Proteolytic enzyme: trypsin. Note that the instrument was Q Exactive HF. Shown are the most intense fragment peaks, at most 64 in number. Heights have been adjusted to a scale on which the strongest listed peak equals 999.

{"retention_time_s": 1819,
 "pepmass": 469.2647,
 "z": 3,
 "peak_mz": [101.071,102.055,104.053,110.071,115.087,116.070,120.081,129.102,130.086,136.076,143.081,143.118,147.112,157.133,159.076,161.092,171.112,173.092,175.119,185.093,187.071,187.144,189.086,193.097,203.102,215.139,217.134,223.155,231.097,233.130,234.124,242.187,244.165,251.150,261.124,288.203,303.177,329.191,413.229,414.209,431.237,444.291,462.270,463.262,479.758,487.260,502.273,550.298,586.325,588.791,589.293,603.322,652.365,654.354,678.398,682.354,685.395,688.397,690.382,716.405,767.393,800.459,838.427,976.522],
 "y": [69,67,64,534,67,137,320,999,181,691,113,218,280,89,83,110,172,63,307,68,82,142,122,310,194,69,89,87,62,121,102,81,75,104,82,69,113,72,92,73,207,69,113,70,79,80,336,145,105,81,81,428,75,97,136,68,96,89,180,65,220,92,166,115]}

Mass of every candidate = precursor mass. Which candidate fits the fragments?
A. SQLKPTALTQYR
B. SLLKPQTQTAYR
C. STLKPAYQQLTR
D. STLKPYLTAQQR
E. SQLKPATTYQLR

The answer is D, STLKPYLTAQQR.

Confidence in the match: very high
Assigned peaks: 101.07 immonium Q, 136.08 immonium Y, 161.09 a2, 175.12 y1, 189.09 b2, 303.18 y2, 413.23 y3-H2O, 414.21 y3-NH3, 431.24 y3, 463.26 prec-H2O 3+, 502.27 y4, 603.32 y5, 690.38 b6, 716.41 y6, 976.52 y8